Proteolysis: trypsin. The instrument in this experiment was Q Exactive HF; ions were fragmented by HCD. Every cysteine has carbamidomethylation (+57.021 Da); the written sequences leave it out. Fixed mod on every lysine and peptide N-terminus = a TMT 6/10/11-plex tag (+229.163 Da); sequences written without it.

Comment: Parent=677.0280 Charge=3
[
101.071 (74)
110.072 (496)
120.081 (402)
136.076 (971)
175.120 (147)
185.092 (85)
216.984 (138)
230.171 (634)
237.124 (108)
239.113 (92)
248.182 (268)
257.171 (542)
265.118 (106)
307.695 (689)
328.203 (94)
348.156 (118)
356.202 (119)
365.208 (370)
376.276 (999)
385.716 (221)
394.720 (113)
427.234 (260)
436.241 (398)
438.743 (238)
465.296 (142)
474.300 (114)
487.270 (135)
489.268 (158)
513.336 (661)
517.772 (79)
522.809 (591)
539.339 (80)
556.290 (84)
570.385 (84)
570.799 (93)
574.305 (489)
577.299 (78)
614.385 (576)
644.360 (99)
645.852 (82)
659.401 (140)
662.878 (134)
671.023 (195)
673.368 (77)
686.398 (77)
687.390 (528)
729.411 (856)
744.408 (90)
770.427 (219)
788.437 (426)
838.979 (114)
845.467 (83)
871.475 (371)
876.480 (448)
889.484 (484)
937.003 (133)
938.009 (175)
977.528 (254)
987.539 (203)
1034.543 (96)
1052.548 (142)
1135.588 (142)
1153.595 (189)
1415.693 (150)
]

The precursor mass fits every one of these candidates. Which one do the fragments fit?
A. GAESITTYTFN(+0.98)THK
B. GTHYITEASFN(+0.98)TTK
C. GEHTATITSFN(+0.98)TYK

GAESITTYTFN(+0.98)THK, labeled A. Ion types: b and y; matched: 20 for A, 1 for B and 2 for C.

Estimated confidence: 0.99
Fragment assignments: [(110.072, "Imm-H"), (120.081, "Imm-F"), (136.076, "Imm-Y"), (230.171, "cleaved tag"), (237.124, "internal TY-CO"), (239.113, "internal TH"), (257.171, "y2²⁺"), (265.118, "internal TY"), (307.695, "y3²⁺"), (356.202, "y4-H2O²⁺"), (365.208, "y4²⁺"), (376.276, "y1"), (438.743, "y5²⁺"), (487.270, "b3"), (489.268, "y6²⁺"), (513.336, "y2"), (556.290, "b4-H2O"), (570.799, "y7²⁺"), (574.305, "b4"), (614.385, "y3"), (671.023, "prec-H2O³⁺"), (687.390, "b5"), (729.411, "y4"), (770.427, "b6-H2O"), (788.437, "b6"), (871.475, "b7-H2O"), (876.480, "y5"), (889.484, "b7"), (977.528, "y6"), (1034.543, "b8-H2O"), (1052.548, "b8"), (1135.588, "b9-H2O"), (1153.595, "b9"), (1415.693, "b11")]